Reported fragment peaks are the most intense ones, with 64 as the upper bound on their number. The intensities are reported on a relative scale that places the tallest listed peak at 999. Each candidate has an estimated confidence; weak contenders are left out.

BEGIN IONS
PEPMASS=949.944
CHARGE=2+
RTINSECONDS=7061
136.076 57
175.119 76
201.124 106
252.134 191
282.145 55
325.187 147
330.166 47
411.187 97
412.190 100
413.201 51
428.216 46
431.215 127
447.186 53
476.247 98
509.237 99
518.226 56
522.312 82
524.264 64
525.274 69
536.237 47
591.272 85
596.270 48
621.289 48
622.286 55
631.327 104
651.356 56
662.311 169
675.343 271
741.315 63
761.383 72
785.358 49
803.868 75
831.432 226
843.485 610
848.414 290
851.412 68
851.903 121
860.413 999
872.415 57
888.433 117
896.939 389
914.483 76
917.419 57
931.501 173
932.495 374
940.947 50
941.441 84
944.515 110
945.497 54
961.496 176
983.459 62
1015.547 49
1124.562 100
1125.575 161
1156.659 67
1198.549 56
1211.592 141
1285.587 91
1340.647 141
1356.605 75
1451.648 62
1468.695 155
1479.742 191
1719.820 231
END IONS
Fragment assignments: 136.076 [immonium Y], 201.124 [y2-NH3], 476.247 [y5], 591.272 [y6], 662.311 [y7], 761.383 [y8], 848.414 [y9], 940.947 [precursor-H2O(2+)], 941.441 [precursor-NH3(2+)], 961.496 [y10], 1124.562 [y11], 1211.592 [y12], 1340.647 [y13], 1468.695 [y14]
Possible sequences:
* (ac)-M(ox)IQQESYLSVADNSGAK [near certain]
Elemental formula: C79H127N21O31S
Monoisotopic mass: 1897.8728 Da
Explained intensity: 21%
Cleavages seen: 10 of 16
Order taken from the database: M1-Q3, N13-K17

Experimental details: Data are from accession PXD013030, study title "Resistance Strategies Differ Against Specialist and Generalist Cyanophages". Conditions of this sample: organism: Synechococcus; treatment: cyanophage infection. Protein cleavage by trypsin. Fragment spectra were generated by HCD and measured on Q Exactive.